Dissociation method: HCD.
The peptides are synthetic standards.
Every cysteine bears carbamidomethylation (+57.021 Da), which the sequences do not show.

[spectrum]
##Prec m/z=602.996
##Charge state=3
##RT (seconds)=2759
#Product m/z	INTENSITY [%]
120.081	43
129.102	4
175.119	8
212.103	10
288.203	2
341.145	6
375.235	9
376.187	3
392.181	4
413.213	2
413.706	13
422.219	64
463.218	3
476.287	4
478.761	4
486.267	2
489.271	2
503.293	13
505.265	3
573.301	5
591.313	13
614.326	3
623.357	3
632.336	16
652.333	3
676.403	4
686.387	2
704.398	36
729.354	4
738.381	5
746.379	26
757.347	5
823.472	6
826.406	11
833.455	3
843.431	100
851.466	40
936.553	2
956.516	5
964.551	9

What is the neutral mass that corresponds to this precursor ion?
It comes to 1805.966 Da, via (m/z − 1.00728) × 3.

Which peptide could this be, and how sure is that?
KAYLDIFLPNEQSIR (secure)

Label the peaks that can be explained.
120.081 [imm(F)], 175.119 [y1], 212.103 [internal PN], 288.203 [y2], 341.145 [internal PNE], 375.235 [y3], 376.187 [internal DIF], 392.181 [internal YLD], 413.213 [y7-H2O^2], 413.706 [y7-NH3^2], 422.219 [y7^2], 463.218 [internal AYLD], 476.287 [b4], 478.761 [y8^2], 486.267 [y4-NH3], 489.271 [internal LDIF], 503.293 [y4], 505.265 [internal YLDI], 573.301 [b5-H2O], 591.313 [b5], 614.326 [y5-H2O], 632.336 [y5], 676.403 [a6], 686.387 [b6-H2O], 704.398 [b6], 729.354 [y6-NH3], 746.379 [y6], 823.472 [a7], 826.406 [y7-NH3], 833.455 [b7-H2O], 843.431 [y7], 851.466 [b7], 936.553 [a8], 956.516 [y8], 964.551 [b8]

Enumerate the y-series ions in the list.
y1, y2, y3, y4, y5, y6, y7 and y8.